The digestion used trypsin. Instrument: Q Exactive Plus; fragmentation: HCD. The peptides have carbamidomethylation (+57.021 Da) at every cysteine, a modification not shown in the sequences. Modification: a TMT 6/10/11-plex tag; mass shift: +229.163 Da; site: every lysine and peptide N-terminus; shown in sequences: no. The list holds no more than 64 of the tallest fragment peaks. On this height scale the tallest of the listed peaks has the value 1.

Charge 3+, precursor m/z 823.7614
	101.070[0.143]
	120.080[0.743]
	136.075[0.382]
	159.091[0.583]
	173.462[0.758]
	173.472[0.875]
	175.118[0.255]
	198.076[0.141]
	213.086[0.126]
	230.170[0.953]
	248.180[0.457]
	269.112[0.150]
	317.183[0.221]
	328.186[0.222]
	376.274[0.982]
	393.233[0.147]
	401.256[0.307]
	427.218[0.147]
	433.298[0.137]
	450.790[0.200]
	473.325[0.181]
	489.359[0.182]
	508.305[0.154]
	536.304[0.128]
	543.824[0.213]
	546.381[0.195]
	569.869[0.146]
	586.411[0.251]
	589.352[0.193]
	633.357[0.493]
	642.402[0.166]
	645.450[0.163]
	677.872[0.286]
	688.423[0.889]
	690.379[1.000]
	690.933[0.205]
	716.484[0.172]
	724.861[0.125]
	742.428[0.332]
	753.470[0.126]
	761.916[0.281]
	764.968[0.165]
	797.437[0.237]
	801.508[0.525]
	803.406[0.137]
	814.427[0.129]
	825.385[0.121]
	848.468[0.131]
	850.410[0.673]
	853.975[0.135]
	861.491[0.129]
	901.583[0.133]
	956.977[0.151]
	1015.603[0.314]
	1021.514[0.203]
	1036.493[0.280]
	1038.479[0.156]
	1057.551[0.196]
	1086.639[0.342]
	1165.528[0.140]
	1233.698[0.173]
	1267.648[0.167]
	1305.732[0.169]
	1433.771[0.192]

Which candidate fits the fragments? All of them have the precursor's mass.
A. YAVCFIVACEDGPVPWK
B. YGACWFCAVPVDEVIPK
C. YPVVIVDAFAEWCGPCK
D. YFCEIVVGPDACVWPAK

YPVVIVDAFAEWCGPCK, labeled C. Count of matched b and y ions: 2 for A, 4 for B, 16 for C and 2 for D.

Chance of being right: 99%
Identified fragments:
- y4, 690.379
- y1, 376.274
- whole tag, 230.170
- b4, 688.423
- imm. F, 120.080
- y5, 850.410
- imm. W, 159.091
- b5, 801.508
- y3, 633.357
- imm. Y, 136.075
- b8, 1086.639
- b7, 1015.603
- y6, 1036.493
- int IVD, 328.186
- y3++, 317.183
- b3, 589.352
- b11, 1433.771
- b9, 1233.698
- b1, 393.233
- y7, 1165.528
- y2, 536.304